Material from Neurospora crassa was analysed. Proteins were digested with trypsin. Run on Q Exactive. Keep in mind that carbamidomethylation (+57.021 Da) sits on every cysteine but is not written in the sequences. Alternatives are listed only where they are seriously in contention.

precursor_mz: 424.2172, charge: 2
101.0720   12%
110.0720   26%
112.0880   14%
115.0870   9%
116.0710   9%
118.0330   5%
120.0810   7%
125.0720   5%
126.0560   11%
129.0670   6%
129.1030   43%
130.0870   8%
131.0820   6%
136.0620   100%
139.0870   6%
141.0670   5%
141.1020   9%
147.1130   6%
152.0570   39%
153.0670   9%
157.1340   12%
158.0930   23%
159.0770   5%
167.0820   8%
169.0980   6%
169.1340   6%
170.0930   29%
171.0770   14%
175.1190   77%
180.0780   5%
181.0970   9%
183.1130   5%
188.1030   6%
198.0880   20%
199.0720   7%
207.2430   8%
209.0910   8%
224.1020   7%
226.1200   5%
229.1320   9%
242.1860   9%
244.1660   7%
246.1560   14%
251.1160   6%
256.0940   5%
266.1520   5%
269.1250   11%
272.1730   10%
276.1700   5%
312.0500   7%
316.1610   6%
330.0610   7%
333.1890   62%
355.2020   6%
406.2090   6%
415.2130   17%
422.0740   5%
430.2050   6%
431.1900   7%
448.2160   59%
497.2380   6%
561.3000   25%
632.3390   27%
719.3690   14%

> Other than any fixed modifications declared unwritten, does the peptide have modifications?
No modification to report.

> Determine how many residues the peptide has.
A total of 7 residues.

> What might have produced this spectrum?
QSEEKAR
Confidence: 90%
Lower-ranked matches: none found

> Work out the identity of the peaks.
175.1190 [y1 +R], 246.1560 [y2 +A], 632.3390 [y5 +EEK], 719.3690 [y6 +S], 158.0930 [y1-NH3], 229.1320 [y2-NH3], 198.0880 [b2-H2O], 199.0720 [b2-NH3], 101.0720 [a1], 188.1030 [a2], 415.2130 [parent-H2O++], 112.0880 [imm. R-NH3]

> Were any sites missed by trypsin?
1 (after K5).